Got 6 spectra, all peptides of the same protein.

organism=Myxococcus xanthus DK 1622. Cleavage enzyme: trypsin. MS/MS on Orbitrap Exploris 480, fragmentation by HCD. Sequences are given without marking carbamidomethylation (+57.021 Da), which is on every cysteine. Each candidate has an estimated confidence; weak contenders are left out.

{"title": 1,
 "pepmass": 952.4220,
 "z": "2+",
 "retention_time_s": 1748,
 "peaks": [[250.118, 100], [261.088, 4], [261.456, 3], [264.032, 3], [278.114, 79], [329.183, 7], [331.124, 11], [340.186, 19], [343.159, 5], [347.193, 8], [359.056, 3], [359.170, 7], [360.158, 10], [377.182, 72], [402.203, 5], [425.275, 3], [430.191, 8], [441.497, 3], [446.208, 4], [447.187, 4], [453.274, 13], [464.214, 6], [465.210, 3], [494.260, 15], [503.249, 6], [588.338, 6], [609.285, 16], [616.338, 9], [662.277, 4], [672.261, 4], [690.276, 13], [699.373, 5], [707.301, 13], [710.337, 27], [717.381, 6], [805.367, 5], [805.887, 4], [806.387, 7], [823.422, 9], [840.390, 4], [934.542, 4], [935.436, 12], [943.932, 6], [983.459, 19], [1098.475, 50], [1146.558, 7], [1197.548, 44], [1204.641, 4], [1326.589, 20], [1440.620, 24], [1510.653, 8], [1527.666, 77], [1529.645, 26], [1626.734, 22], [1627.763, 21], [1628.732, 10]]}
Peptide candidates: {"NYVSNEVDCLTDFEAK": "near certain, 99%"}
Peaks accounted for: a2 (250.12), b2-17 (261.09), b2 (278.11), y3-18 (329.18), int SNE (331.12), int NEV (343.16), y3 (347.19), b3-18 (359.17), b3-17 (360.16), b3 (377.18), int VSNE (430.19), b4-18 (446.21), b4-17 (447.19), b4 (464.21), y4 (494.26), y5 (609.29), b6-17 (690.28), b6 (707.30), y6 (710.34), y7-17 (806.39), y7 (823.42), y8 (983.46), y9 (1098.48), y10 (1197.55), y11 (1326.59), y12 (1440.62), y13 (1527.67), y14 (1626.73)

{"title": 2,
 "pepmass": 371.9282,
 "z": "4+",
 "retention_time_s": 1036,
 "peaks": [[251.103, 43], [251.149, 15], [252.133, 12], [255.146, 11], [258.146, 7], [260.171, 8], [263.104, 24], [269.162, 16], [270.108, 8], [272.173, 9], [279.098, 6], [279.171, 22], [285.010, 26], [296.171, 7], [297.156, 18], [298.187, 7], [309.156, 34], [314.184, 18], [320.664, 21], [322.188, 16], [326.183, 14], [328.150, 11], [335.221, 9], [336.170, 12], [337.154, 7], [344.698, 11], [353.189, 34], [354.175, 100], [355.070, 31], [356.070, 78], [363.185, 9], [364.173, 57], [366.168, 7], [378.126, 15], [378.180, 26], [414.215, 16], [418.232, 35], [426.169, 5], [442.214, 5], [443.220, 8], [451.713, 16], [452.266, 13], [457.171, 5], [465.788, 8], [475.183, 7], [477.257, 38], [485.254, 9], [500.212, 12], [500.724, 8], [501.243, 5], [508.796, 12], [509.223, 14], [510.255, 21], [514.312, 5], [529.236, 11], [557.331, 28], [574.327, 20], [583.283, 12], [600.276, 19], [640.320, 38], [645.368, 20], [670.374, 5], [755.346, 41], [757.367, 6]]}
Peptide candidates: {"KGQGPDFDYLHAH": "near certain, 99%"}
Peaks accounted for: int GPD (270.11), b3-18 (296.17), b3-17 (297.16), b3 (314.18), y5^2+ (320.66), int LHA (322.19), b4-18 (353.19), b4-17 (354.18), y3 (364.17), int DFD (378.13), y6^2+ (378.18), int YLH (414.22), int FDY (426.17), y7^2+ (451.71), int PDFD (475.18), y4 (477.26), int YLHA (485.25), y8^2+ (509.22), b6 (583.28), y5 (640.32), y6 (755.35)

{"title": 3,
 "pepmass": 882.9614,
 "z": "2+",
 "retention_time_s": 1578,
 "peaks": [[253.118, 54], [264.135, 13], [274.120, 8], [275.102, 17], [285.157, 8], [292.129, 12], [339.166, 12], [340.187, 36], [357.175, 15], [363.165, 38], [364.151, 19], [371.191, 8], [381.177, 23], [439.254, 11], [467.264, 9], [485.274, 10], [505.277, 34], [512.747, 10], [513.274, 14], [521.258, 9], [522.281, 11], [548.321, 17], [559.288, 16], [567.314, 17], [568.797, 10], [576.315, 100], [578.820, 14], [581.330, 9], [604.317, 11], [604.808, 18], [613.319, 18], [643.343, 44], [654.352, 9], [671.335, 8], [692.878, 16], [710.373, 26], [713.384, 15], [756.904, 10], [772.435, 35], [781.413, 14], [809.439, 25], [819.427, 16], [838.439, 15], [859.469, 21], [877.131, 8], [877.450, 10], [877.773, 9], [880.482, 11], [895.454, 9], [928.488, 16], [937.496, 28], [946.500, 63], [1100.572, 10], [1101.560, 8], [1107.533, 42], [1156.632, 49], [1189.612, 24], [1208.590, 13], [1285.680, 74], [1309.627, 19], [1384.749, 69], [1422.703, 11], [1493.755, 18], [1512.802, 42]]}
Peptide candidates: {"KYNVAPVSSPIEVQYA": "near certain, 99%"}
Peaks accounted for: y2 (253.12), int QY-28 (264.14), int NVA (285.16), int QY (292.13), int EVQ-18 (339.17), int PIE (340.19), int EVQ (357.18), y3-18 (363.17), y3-17 (364.15), int PVSS (371.19), y3 (381.18), int PIEV (439.25), b4 (505.28), b10-18^2+ (513.27), b10^2+ (522.28), a5 (548.32), b5-17 (559.29), int PIEVQ (567.31), b5 (576.32), b11^2+ (578.82), int PVSSPI (581.33), b12^2+ (643.34), b13^2+ (692.88), b14^2+ (756.90), b7 (772.44), y7 (819.43), b15^2+ (838.44), b8 (859.47), b9-18 (928.49), b9 (946.50), b11 (1156.63), y11 (1189.61), b12 (1285.68), b13 (1384.75), b14 (1512.80)

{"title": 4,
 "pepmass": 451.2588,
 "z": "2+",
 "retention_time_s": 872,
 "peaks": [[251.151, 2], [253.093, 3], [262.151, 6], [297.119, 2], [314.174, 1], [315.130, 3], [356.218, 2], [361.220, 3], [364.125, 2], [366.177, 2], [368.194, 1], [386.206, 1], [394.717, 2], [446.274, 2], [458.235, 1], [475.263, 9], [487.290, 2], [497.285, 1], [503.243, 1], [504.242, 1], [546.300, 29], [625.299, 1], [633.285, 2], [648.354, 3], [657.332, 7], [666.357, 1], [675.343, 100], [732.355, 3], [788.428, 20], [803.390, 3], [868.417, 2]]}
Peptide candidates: {"LLEANVSR": "near certain, 99%"}
Peaks accounted for: y2 (262.15), int EAN-18 (297.12), int LEA (314.17), int EAN (315.13), b3 (356.22), y3 (361.22), y7-17^2+ (386.21), y7^2+ (394.72), y4-17 (458.24), y4 (475.26), y5 (546.30), y6-18 (657.33), y6 (675.34), y7 (788.43)

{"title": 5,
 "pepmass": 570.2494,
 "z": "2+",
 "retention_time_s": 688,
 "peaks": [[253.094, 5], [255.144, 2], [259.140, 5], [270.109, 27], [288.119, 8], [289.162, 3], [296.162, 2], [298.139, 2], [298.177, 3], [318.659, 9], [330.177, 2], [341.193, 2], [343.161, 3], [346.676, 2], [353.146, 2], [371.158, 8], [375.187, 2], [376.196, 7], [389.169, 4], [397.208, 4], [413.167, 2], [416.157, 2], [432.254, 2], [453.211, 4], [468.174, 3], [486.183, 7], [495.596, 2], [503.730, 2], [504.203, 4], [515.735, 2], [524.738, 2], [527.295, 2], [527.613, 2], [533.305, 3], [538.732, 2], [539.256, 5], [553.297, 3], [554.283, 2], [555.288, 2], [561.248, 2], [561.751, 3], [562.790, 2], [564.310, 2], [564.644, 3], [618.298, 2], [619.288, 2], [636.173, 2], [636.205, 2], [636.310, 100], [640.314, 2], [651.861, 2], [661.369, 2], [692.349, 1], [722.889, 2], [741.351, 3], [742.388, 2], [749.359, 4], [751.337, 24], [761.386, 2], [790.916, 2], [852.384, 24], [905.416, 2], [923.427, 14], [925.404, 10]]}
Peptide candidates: {"N(deam)TATDPYSGGR": "near certain, 98%"}
Peaks accounted for: b3-18 (270.11), b3 (288.12), y3 (289.16), y6^2+ (318.66), b4-18 (371.16), y4 (376.20), b4 (389.17), y9-18^2+ (453.21), b5-18 (486.18), y10-18^2+ (503.73), y5 (539.26), parent-18^2+ (561.25), y6-18 (618.30), y6-17 (619.29), y6 (636.31), y7 (751.34), y8 (852.38), y9-18 (905.42), y9 (923.43)

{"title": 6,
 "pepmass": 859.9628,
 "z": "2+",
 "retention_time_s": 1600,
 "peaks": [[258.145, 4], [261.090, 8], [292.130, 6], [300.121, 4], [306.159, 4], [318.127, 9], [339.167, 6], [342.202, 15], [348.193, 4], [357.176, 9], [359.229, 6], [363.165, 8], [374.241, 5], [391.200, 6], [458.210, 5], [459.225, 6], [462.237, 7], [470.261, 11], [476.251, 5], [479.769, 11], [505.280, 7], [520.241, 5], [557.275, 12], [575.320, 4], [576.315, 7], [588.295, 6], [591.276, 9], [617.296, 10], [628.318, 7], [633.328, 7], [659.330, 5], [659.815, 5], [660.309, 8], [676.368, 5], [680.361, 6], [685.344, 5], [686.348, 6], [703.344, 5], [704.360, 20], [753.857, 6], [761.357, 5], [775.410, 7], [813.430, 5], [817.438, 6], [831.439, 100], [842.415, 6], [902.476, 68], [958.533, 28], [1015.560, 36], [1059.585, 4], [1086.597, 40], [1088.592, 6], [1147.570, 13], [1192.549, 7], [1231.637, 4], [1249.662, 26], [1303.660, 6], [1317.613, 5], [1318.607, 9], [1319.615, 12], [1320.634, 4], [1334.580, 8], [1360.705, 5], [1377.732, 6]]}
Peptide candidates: {"IEVQYAIAPGTAMVQK": "near certain, 99%"}
Peaks accounted for: y2-17 (258.15), int QY (292.13), int EVQ-18 (339.17), b3 (342.20), int YAI (348.19), int EVQ (357.18), int QYA (363.17), y3 (374.24), int VQY (391.20), int PGTAM (458.21), int VQYA (462.24), b4 (470.26), int QYAI (476.25), y4 (505.28), int EVQY (520.24), int PGTAMV (557.28), y5 (576.32), b5 (633.33), a6 (676.37), y13-18^2+ (680.36), b6-18 (686.35), b6 (704.36), y8-18 (813.43), b7 (817.44), y8 (831.44), y9 (902.48), y10 (1015.56), y11 (1086.60), y12-18 (1231.64), y12 (1249.66), y13-17 (1360.71), y13 (1377.73)

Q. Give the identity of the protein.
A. 2-oxoisovalerate dehydrogenase subunit alpha (MXAN_4564, Q1D3P1).

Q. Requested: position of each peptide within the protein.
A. KGQGPDFDYLHAH (70-82), NTATDPYSGGR (105-115), KYNVAPVSSPIEVQYA (125-140), IEVQYAIAPGTAMVQK (135-150), LLEANVSR (253-260), NYVSNEVDCLTDFEAK (271-286).

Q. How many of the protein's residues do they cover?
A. Sequence coverage is 22% (74 of 336 residues).